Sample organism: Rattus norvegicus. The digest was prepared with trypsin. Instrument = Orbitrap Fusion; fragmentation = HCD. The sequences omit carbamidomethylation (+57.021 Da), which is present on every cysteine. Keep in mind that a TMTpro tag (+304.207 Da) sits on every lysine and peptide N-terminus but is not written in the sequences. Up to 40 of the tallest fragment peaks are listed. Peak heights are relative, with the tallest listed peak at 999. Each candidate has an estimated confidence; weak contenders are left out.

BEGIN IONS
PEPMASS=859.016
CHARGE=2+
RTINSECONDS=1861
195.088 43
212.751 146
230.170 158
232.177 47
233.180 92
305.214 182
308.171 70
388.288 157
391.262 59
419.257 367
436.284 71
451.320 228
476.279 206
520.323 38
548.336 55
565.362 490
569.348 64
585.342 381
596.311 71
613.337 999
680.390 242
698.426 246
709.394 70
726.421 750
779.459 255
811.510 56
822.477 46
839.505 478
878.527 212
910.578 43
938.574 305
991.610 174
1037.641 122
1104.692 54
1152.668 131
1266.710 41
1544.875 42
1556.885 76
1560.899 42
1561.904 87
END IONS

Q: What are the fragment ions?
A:
y1 451.320
y2 565.362
y3 680.390
y4 779.459
y5 878.527
y6 991.610
y7 1104.692
b1 419.257
b2 476.279
b3 613.337
b4 726.421
b5 839.505
b6 938.574
b7 1037.641
b8 1152.668
b9 1266.710
y2-NH3 548.336
b3-NH3 596.311
b4-NH3 709.394
b5-NH3 822.477
a1 391.262
a3 585.342
a4 698.426
a5 811.510
a6 910.578
GH internal 195.088
GHI internal 308.171
intact tag 305.214

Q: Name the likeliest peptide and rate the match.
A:
1. NGHIIVVDNK [99%]